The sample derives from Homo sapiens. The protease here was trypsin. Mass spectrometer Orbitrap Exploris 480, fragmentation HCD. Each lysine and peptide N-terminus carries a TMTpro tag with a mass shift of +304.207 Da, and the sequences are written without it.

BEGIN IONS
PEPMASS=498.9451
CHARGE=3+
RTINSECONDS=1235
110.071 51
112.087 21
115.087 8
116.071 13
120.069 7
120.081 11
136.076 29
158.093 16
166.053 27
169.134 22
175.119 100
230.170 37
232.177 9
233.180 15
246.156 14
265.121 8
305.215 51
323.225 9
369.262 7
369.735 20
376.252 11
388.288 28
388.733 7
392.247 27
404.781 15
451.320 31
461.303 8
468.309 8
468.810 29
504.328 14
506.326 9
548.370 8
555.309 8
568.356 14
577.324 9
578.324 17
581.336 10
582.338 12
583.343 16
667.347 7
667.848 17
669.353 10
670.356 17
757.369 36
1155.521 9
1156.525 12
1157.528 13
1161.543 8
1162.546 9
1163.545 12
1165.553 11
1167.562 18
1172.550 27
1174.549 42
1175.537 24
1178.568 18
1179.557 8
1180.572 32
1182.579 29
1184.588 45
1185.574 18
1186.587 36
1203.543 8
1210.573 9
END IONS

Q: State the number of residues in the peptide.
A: Its length is 7 residues.

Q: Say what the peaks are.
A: 175.12 [y(1) +R]; 369.74 [y(3)^2+ +MK]; 392.25 [b(1) +S]; 555.31 [b(2) +Y]; 757.37 [b(4) +SD]; 158.09 [y(1)-NH3]; 112.09 [immonium R-NH3]; 136.08 [immonium Y]; 305.22 [intact tag]

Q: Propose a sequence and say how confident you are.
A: SYSDMKR
Certainty: fairly confident, 95%

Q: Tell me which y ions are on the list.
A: y1 and y3.

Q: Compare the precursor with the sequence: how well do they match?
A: The m/z should be 498.9459 in theory, so the error is -1.5 ppm.

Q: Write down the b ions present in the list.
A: b1, b2 and b4.